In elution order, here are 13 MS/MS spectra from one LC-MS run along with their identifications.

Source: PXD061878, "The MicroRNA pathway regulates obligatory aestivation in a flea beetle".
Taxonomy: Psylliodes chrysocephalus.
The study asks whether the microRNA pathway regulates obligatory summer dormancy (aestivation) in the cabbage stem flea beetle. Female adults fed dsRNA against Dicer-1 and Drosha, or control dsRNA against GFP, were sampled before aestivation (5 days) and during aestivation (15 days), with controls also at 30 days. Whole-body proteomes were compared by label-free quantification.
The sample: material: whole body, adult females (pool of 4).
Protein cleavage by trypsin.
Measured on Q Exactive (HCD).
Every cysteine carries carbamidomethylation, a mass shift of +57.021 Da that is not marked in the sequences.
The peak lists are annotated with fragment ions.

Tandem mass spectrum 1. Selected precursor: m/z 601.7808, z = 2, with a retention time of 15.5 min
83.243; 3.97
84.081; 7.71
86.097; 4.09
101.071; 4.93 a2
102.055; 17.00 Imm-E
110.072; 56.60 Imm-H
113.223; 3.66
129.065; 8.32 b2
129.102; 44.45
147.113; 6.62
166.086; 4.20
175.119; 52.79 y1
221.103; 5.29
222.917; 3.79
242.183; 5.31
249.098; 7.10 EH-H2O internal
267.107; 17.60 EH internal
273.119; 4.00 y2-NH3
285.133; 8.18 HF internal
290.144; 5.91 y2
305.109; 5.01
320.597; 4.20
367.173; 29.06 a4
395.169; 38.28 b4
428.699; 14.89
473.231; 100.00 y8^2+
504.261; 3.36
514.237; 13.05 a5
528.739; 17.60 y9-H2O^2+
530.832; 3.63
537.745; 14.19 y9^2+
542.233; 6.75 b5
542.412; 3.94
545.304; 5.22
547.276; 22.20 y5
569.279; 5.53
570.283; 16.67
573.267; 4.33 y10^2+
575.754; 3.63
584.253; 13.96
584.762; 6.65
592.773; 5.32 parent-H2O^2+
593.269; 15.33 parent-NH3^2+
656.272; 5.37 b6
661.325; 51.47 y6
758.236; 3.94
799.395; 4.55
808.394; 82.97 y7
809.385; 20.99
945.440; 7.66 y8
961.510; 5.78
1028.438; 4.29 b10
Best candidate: GAEHFNSAVDR - high, 99%
Mods: none
Monoisotopic mass: 1201.5476 Da
Precursor error: -0.5 ppm

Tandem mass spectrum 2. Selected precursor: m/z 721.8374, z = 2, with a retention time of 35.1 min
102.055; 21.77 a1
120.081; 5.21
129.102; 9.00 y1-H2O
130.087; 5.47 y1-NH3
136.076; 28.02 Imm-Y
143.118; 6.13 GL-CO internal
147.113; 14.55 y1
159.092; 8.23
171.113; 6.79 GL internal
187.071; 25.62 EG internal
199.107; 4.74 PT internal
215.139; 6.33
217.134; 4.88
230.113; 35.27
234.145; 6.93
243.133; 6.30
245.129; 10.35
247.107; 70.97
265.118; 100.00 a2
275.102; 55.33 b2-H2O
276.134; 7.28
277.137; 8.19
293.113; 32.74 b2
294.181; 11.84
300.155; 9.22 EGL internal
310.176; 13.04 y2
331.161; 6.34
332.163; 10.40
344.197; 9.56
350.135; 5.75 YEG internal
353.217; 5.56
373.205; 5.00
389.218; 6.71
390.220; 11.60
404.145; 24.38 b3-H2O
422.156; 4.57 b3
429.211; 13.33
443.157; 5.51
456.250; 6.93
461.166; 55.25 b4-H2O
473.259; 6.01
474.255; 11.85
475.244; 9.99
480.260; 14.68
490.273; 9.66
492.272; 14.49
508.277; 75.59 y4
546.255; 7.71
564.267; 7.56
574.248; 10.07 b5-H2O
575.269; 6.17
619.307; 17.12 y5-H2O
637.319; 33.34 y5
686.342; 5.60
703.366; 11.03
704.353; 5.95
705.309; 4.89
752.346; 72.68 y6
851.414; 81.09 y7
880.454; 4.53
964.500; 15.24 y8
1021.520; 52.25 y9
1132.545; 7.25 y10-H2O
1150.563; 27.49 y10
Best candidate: EYEGLVDEPTYK - high, 99%
Mods: none
Monoisotopic mass: 1441.6613 Da
Precursor error: -0.7 ppm

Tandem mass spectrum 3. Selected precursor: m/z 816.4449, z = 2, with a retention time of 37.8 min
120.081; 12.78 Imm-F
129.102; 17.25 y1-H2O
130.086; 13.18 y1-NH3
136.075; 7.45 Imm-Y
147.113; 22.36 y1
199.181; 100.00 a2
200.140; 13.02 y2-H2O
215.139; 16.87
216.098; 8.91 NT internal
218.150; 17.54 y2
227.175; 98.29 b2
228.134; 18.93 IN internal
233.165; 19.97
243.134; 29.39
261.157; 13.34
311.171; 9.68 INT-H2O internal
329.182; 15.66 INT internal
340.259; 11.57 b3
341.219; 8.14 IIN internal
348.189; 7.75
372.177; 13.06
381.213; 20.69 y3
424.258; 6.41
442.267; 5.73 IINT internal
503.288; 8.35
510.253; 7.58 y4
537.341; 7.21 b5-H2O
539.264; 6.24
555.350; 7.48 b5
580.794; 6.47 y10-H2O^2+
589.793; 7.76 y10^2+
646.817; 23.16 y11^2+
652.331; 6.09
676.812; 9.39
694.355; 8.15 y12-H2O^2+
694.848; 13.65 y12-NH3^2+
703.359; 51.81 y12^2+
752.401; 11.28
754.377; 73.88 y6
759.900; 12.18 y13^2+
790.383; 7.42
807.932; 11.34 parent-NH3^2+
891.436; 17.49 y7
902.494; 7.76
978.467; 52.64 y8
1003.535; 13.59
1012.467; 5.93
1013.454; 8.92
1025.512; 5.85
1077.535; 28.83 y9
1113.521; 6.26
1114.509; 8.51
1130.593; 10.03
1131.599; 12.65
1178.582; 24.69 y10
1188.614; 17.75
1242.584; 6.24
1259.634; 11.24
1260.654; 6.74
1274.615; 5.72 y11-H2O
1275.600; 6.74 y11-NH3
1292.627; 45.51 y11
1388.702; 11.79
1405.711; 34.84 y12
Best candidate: IIINTVSHPFEYAK - high, 99%
Mods: none
Monoisotopic mass: 1630.8719 Da
Precursor error: +2.1 ppm
From protein: Mitochondrial carrier-like protein 2 (PSYICH_LOCUS2325, A0A9P0CFD0)

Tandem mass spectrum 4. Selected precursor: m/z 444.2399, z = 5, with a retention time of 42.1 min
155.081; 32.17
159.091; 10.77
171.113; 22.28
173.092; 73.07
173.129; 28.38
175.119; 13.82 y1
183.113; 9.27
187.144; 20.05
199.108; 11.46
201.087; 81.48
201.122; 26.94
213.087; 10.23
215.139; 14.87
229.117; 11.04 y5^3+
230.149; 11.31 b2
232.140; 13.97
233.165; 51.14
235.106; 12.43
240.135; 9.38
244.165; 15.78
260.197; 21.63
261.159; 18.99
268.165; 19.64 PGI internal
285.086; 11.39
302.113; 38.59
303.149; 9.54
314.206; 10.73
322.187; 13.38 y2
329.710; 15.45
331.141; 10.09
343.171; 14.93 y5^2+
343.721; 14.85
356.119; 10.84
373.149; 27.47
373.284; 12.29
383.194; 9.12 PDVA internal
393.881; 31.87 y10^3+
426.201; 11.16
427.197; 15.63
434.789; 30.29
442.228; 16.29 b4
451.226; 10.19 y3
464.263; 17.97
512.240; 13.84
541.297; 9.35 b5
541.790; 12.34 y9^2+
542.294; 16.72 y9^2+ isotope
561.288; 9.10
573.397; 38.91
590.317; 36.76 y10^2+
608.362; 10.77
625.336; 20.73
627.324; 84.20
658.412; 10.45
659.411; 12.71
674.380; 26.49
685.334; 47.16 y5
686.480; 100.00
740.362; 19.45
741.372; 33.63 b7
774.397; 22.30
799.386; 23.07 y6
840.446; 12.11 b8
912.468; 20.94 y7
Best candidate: TKPDVAEVPTPGILNPHEFR - high, 99%
Mods: none
Monoisotopic mass: 2216.1590 Da
Precursor error: +1.9 ppm
From protein: Farnesoic acid O-methyl transferase domain-containing protein (PSYICH_LOCUS7491, A0A9P0CVC4)

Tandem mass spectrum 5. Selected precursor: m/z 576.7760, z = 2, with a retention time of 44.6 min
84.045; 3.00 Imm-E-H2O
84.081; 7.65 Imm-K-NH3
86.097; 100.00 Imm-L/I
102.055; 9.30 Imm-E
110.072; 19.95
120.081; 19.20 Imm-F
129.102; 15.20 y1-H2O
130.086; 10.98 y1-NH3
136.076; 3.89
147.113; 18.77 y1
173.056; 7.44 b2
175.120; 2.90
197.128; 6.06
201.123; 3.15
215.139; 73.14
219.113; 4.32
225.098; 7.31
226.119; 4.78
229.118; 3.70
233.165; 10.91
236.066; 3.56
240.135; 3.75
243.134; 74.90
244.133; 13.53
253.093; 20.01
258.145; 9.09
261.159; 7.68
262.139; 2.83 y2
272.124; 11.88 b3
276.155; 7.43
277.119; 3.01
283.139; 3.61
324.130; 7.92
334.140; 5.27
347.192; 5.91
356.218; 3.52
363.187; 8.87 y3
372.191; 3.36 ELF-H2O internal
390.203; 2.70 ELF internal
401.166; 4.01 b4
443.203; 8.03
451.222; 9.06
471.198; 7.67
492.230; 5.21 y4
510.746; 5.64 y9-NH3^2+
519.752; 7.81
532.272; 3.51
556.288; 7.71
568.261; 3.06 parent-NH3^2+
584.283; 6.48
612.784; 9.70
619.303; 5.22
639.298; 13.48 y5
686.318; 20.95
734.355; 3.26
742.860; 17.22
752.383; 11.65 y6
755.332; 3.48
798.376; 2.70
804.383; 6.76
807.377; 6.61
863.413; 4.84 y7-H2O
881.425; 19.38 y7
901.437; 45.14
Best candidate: DGVELFETDK - high, 99%
Mods: none
Monoisotopic mass: 1151.5346 Da
Precursor error: +2.4 ppm
From protein: Papilin (PSYICH_LOCUS11658, A0A9P0D704)

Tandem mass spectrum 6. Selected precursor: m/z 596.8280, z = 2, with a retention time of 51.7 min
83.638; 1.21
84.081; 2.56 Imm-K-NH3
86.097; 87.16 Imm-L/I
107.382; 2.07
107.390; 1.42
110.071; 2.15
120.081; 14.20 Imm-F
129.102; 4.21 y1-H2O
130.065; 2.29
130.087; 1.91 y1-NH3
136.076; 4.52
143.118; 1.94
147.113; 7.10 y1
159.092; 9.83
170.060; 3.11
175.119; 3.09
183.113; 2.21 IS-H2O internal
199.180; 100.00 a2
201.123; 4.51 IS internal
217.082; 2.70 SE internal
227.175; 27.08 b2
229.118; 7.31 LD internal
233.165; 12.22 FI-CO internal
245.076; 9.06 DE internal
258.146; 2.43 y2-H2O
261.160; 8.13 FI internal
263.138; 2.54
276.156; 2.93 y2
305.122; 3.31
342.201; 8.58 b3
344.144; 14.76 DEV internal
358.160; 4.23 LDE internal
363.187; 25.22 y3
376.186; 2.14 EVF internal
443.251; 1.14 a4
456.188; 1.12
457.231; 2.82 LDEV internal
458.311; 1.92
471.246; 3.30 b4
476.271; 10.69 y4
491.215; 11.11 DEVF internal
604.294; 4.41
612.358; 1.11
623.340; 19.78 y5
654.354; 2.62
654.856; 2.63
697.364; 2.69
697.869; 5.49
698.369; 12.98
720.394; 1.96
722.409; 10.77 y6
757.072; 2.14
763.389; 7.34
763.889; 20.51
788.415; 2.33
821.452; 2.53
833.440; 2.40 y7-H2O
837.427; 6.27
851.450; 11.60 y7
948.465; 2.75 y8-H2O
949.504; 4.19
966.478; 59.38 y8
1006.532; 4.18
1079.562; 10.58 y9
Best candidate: LLDEVFISEK - high, 99%
Mods: none
Monoisotopic mass: 1191.6387 Da
Precursor error: +2.3 ppm
From protein: Proteasome subunit alpha type (PSYICH_LOCUS15037, A0A9P0D806)

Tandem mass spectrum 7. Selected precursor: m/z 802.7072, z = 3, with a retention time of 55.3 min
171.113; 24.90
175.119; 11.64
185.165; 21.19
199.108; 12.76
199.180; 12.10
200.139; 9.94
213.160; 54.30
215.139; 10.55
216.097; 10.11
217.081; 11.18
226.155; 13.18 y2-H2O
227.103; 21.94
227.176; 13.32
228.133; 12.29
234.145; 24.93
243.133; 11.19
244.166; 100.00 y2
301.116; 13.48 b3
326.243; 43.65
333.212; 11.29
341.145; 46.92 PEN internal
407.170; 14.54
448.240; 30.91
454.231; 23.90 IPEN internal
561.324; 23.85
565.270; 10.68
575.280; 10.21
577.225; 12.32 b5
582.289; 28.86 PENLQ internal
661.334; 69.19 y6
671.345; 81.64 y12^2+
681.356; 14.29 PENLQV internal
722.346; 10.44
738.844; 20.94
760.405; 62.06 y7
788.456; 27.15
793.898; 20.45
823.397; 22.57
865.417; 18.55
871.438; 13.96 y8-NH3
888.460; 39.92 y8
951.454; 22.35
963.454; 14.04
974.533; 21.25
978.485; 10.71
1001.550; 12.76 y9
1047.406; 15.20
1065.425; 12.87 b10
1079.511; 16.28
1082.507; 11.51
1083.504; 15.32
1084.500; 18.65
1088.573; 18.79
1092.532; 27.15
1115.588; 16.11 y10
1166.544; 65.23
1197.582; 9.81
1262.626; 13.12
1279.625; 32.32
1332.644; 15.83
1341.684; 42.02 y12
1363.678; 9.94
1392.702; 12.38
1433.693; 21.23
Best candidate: GENFEGCASIPENLQVGCSIPK - fairly high, 90%
Mods: only the fixed ones
Monoisotopic mass: 2405.0991 Da
Precursor error: +0.3 ppm
From protein: Papilin (PSYICH_LOCUS11658, A0A9P0D704)
Likely interfering peptide: AVTDENWNIIDVSK/2 at m/z 802.40, with 171.11 is b2; 234.15 is y2; 333.21 is y3; 448.24 is y4; 561.32 is y5; 788.46 is y7; 974.53 is y8; 1088.57 is y9; 1332.64 is y11; 1433.69 is y12

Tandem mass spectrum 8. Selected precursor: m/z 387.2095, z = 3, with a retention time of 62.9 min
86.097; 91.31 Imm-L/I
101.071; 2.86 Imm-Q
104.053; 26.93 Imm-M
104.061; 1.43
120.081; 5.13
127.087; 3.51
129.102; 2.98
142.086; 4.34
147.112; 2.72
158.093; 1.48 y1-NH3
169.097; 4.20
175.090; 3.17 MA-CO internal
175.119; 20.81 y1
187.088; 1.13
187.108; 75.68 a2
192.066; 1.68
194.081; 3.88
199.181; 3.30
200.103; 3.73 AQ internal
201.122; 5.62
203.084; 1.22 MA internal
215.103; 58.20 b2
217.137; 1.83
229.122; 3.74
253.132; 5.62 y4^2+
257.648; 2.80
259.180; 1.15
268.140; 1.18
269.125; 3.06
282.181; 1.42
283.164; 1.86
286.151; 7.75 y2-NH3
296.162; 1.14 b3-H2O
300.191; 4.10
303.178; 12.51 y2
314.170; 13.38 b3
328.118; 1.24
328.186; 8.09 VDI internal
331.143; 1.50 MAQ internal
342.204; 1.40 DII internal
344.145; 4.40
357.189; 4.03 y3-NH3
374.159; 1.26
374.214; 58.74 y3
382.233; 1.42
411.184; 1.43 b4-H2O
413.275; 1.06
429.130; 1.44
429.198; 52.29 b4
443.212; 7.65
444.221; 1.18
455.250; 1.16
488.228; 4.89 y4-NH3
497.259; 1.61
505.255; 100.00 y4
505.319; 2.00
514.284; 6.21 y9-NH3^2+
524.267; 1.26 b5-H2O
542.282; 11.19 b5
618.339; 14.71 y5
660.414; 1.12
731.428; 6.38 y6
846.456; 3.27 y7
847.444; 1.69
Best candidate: DVVDIIMAQR - high, 99%
Mods: none
Monoisotopic mass: 1158.6067 Da
Precursor error: -0.0 ppm
From protein: Uncharacterized protein (PSYICH_LOCUS10826, A0A9P0CZT8)

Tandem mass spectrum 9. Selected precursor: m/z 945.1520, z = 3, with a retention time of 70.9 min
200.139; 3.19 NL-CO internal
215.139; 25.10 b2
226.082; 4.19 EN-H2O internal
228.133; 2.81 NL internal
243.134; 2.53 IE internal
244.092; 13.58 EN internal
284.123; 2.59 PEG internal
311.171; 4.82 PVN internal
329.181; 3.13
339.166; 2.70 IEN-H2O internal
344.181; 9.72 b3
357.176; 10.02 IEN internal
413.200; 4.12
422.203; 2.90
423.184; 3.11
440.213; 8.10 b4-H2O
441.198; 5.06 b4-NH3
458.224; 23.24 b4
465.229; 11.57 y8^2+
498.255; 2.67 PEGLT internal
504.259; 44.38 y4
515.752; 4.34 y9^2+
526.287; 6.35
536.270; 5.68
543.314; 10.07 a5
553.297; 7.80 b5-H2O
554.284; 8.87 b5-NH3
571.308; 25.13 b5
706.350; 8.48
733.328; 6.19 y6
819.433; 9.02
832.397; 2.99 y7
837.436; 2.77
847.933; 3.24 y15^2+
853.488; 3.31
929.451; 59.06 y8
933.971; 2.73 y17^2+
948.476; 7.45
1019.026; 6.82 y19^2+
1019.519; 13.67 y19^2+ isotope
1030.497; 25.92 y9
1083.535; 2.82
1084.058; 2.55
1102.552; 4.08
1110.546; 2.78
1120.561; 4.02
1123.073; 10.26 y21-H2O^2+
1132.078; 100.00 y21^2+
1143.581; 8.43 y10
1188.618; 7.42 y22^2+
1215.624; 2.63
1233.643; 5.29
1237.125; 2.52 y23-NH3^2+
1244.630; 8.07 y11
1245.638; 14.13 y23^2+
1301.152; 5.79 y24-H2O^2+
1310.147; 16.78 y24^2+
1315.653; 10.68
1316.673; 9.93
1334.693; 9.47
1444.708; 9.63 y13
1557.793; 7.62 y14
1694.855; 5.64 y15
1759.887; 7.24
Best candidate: TIENLPEGLTAHLEATLTPVNDPTMR - high, 99%
Mods: none
Monoisotopic mass: 2832.4328 Da
Precursor error: +0.5 ppm
From protein: Titin (PSYICH_LOCUS13344, A0A9P0D1M7)

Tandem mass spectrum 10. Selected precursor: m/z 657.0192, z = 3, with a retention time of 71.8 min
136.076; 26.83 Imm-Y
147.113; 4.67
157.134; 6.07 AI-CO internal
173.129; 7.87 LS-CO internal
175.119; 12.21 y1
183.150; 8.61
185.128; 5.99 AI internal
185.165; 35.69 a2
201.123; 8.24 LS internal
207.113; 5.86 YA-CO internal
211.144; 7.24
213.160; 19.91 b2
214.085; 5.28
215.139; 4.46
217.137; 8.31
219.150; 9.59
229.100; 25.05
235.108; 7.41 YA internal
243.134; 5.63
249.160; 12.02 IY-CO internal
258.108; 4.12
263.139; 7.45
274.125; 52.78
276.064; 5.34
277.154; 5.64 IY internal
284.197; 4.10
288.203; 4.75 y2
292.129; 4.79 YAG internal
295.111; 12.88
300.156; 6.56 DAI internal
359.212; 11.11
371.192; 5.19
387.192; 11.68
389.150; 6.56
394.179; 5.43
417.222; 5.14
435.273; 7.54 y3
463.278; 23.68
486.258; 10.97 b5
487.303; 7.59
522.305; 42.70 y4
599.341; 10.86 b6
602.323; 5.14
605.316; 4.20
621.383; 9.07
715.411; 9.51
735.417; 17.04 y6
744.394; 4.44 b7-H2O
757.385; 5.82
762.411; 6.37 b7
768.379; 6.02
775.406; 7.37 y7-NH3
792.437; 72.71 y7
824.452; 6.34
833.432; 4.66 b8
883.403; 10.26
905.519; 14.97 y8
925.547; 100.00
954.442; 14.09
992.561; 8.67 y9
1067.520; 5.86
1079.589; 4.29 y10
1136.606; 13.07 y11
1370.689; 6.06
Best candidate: VLSDAIYAGSSLGNVSFLR - high, 99%
Mods: none
Monoisotopic mass: 1968.0316 Da
Precursor error: +2.1 ppm
From protein: Ubiquinone biosynthesis monooxygenase COQ6, mitochondrial (coq6, A0A9P0D5J3)
Likely interfering peptide: AAMIPLLDLAQR/2 at m/z 656.38, with 274.13 is b3; 602.32 is y5; 715.41 is y6; 925.55 is y8

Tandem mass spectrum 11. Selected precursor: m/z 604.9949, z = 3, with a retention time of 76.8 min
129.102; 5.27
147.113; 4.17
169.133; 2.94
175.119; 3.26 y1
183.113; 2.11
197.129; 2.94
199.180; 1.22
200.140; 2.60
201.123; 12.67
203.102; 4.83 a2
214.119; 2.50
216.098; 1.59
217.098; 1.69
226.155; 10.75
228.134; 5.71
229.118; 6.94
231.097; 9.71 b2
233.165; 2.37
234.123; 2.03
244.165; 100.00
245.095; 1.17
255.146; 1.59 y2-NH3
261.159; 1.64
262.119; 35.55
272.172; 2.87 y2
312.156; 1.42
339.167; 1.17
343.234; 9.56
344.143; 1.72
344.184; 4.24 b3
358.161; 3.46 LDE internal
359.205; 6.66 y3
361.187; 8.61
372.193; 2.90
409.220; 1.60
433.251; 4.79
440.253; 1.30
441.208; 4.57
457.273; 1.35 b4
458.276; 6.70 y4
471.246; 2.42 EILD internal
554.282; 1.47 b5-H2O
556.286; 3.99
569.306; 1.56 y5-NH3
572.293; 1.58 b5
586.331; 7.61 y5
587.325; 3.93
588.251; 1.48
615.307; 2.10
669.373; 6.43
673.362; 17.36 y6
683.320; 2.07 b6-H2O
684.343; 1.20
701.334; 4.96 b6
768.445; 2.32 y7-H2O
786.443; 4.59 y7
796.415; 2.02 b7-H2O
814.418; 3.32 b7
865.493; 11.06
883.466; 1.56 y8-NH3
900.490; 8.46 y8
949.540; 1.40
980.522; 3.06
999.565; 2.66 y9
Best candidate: TEILDEIVNLSQVSPR - high, 99%
Mods: none
Monoisotopic mass: 1811.9629 Da
Precursor error: -0.0 ppm
From protein: Dynamin-like GTPase OPA1, mitochondrial (PSYICH_LOCUS5779, A0A9P0GBF7)

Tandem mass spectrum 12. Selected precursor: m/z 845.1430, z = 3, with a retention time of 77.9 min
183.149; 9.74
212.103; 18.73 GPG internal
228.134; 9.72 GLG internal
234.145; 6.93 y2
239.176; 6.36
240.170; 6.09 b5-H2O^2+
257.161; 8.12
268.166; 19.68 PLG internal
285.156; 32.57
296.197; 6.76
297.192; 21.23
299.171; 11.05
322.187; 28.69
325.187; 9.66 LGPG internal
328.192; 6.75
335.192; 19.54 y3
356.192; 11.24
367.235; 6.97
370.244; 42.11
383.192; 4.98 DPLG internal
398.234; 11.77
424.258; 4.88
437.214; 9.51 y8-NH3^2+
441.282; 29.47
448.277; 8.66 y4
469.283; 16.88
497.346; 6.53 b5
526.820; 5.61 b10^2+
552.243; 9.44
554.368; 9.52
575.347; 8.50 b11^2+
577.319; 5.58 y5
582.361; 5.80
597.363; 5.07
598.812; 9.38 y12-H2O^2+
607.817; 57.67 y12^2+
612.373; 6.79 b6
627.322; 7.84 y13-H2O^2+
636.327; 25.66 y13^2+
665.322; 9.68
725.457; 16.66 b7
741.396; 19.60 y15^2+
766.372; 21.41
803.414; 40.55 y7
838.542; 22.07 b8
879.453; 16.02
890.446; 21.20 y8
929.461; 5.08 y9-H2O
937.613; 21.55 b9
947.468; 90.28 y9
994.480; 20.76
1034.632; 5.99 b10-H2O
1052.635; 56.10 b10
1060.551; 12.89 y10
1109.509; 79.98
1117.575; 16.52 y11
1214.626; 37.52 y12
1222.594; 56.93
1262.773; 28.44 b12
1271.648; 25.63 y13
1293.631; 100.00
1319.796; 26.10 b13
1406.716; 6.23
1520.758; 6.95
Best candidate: KLGVVDLLVDPLGPGLGSPEEITSK - high, 99%
Mods: none
Monoisotopic mass: 2532.4051 Da
Precursor error: +0.8 ppm
From protein: Trifunctional enzyme subunit alpha, mitochondrial (PSYICH_LOCUS4018, A0A9P0CMP8)

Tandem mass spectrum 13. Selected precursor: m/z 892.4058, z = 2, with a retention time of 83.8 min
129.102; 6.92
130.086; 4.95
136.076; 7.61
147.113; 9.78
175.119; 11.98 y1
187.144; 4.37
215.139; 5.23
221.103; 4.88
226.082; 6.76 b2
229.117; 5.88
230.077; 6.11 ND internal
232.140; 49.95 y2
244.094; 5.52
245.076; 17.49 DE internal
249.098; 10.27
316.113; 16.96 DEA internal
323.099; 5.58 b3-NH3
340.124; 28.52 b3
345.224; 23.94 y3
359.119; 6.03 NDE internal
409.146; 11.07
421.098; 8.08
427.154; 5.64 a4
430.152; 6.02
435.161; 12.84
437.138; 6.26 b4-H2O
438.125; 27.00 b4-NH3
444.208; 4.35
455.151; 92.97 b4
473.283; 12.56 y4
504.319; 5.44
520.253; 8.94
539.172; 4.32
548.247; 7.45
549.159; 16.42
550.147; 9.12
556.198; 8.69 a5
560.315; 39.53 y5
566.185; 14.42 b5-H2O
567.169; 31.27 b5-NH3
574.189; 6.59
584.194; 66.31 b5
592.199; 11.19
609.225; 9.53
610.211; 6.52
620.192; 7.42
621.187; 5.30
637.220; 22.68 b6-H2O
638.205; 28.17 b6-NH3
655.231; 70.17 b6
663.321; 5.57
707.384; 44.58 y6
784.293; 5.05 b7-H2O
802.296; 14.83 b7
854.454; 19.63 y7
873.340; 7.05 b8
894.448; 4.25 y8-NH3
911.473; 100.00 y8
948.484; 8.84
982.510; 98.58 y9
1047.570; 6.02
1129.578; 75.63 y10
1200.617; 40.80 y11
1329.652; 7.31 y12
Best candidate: [Gln->pyro-Glu]-QNNDEAFAGFFSQIGR - high, 99%
Mods: cyclisation to pyroglutamate on the N-terminus
Monoisotopic mass: 1782.7962 Da
Precursor error: +0.5 ppm
From protein: NIPSNAP domain-containing protein (PSYICH_LOCUS609, A0A9P0G696)